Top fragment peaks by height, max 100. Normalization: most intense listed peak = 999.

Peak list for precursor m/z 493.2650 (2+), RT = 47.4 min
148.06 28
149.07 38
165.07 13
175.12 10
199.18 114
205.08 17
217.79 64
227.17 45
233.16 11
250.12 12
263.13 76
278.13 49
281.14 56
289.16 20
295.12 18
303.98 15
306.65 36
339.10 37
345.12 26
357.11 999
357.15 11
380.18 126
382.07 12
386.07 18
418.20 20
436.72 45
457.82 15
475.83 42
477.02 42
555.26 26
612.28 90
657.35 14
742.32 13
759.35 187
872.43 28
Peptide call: ILFGHENR
ID confidence: 99%
Modifications: none
Formula: C44H68N14O12
Matched intensity: 34%
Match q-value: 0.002
Specificity: one end was not made by the enzyme
Order not shown by the fragments: none
Peak labels: y1+ at 175.12, y2+ at 289.16, y3+ at 418.20, y4+ at 555.26, y4++ at 278.13, y5+ at 612.28, y5++ at 306.65, y6+ at 759.35, y6++ at 380.18, y7+ at 872.43, y7++ at 436.72, b2+ at 227.17, y6-NH3+ at 742.32, a2+ at 199.18

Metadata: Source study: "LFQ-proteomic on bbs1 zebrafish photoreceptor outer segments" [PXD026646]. The sample was obtained from Danio rerio. Experimental condition: material: photoreceptor outer segments (retina); genotype: wild type sibling; time: adult, 5 months; extract: sucrose gradient enriched outer segments. Protease for the digest: trypsin. The measurements used Q Exactive HF as the mass spectrometer and HCD for fragmentation.